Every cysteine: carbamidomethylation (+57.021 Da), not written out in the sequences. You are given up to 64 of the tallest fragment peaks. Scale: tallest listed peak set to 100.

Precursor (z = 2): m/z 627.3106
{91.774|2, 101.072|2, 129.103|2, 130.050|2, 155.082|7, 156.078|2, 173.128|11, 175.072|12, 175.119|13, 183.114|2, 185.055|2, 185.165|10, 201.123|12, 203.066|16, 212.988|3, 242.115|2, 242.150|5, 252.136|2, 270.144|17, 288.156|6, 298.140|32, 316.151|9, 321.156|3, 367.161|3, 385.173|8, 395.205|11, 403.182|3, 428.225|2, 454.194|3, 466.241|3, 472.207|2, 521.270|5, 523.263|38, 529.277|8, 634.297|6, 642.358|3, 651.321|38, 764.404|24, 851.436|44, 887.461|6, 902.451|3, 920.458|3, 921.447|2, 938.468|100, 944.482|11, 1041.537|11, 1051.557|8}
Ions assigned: 101.07 Q immonium, 173.13 internal-SI-CO, 175.07 a(2), 175.12 y(1), 183.11 internal-SI-H2O, 185.06 b(2)-H2O, 201.12 internal-SI, 203.07 b(2), 242.15 internal-LQ, 288.16 a(3), 298.14 b(3)-H2O, 316.15 b(3), 321.16 y(2)-NH3, 385.17 b(4)-H2O, 395.21 y(3), 403.18 b(4), 466.24 y(4), 472.21 b(5)-H2O, 523.26 y(5), 634.30 y(6)-NH3, 651.32 y(6), 764.40 y(7), 851.44 y(8), 920.46 y(9)-H2O, 921.45 y(9)-NH3, 938.47 y(9), 1051.56 y(10)
ID: DSISSLQGAGYR
P(correct): 0.99
Modified residues: none
Formula: C52H84N16O20
Calculated monoisotopic mass: 1252.6048 Da
Precursor error: +1.5 ppm
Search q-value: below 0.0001
Measured neutral mass: 1252.607 Da
Residues whose order the peaks leave open: D1-S2, G10-Y11

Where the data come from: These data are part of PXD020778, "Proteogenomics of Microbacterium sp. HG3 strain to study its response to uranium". Species of origin: Microbacterium sp. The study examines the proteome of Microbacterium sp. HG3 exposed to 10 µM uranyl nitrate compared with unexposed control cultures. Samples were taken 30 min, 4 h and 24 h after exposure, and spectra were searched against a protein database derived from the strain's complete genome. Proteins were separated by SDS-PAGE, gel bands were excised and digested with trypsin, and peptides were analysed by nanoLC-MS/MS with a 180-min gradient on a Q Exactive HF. Conditions of this sample: strain: HG3. Protein digestion was performed with trypsin. The experiment used Q Exactive HF as its mass spectrometer.